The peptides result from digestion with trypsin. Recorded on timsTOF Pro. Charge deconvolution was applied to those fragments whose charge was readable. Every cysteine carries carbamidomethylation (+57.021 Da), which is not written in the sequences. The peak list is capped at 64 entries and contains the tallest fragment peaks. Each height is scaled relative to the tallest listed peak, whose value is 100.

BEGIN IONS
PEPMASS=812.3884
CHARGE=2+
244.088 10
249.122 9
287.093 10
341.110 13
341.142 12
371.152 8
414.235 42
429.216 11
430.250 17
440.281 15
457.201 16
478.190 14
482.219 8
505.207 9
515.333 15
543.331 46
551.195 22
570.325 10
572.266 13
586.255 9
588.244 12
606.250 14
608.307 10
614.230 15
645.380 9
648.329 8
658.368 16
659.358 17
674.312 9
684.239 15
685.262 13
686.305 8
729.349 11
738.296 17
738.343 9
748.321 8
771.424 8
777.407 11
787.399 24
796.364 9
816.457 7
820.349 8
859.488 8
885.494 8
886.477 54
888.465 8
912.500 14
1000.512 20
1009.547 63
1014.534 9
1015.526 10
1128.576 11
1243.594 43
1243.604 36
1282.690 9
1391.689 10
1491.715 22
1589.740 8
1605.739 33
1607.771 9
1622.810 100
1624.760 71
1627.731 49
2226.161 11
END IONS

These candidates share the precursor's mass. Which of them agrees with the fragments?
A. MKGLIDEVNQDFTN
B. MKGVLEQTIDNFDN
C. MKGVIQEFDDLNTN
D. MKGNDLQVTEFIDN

Answer A: MKGLIDEVNQDFTN.

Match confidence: 0.99
What each peak is:
ion	m/z
b8	886.477
b5	543.331
b11	1243.594
b7	787.399
b13	1491.715
b9	1000.512
b4	430.250
y6	738.296
VNQD internal	457.201
b6	658.368
y5-H2O	606.250
y4-H2O	478.190
b10	1128.576
NQDF internal	505.207
y13-NH3^2+	738.343
y7-NH3	820.349